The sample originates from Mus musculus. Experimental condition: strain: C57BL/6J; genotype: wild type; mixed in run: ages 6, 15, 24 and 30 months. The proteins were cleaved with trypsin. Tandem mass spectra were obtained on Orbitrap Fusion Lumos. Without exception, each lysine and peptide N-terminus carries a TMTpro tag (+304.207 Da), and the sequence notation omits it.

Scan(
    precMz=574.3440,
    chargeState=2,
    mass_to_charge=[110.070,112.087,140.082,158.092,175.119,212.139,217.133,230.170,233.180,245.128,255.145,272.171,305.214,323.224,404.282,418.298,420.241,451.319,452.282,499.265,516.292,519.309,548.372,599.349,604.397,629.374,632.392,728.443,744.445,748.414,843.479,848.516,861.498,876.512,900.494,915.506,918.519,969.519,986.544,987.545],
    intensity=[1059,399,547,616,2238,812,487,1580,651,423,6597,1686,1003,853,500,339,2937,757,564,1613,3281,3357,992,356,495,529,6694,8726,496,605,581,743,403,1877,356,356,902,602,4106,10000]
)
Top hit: DVIPFPR
Assignment confidence: 98%
Mods: only the fixed ones
Elemental formula: C48[13C]7H87N11[15N]2O13
Monoisotopic mass: 1146.6722 Da
Error: +1.1 ppm
Explained intensity: 61%
Cleavages seen: 5 of 6
Protein match: Asparaginyl-tRNA synthetase (Nars2, Q8BGV0)
Residues: 464-470
Organism: Mus musculus
Fragment ions:
728.443  y6
632.392  b3
255.145  y2-NH3
519.309  b2
516.292  y4
420.241  b1
175.119  y1
876.512  b5
272.171  y2
499.265  y4-NH3
305.214  cleaved tag
848.516  a5
158.092  y1-NH3
629.374  y5
604.397  a3
217.133  internal PF-CO
245.128  internal PF
112.087  immonium R-NH3